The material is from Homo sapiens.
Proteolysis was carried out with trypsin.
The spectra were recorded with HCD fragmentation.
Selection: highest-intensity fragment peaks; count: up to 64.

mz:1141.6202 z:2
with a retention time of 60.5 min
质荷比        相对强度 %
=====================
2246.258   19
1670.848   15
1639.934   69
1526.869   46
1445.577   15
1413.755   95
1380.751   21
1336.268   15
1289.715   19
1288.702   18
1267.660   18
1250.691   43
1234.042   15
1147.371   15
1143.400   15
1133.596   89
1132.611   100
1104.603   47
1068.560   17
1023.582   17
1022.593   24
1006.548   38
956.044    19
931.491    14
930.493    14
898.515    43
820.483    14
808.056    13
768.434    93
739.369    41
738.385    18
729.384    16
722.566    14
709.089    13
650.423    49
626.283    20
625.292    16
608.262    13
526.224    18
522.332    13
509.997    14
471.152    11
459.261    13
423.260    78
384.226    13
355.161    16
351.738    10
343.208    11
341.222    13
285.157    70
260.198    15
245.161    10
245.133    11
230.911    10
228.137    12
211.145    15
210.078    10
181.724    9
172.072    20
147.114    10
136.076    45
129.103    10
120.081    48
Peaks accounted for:
147.114  y1 +K
260.198  y2 +L
423.260  y3 +Y
522.332  y4 +V
650.423  y5 +K
1022.593  y8 +KED
1250.691  y10 +LD
1413.755  y11 +Y
1526.869  y12 +L
1639.934  y13 +L
820.483  y13 2+
898.515  y15 2+ +GV
930.493  b17 2+
1068.560  b19 2+ +YL
129.103  y1-H2O
355.161  b4-H2O
526.224  b6-H2O
625.292  b7-H2O
626.283  b7-NH3
738.385  b8-H2O
739.369  b8-NH3
1132.611  prec-H2O 2+
172.072  internal NG
384.226  internal NGVL
136.076  immonium Y
Assignment: EAATNGVLLYLDKEDKVYLK
ID confidence: 0.99
Chemical formula: C104H168N24O33
Monoisotopic mass: 2281.2206 Da
Explained intensity: 50%
Source protein: Cerebellin-4 (CBLN4, Q9NTU7)
Protein positions: 159-178
Precursor neutral mass: 2281.226 Da
Residues whose order the peaks leave open: E1-N5, G6-V7, L11-D12, K13-D15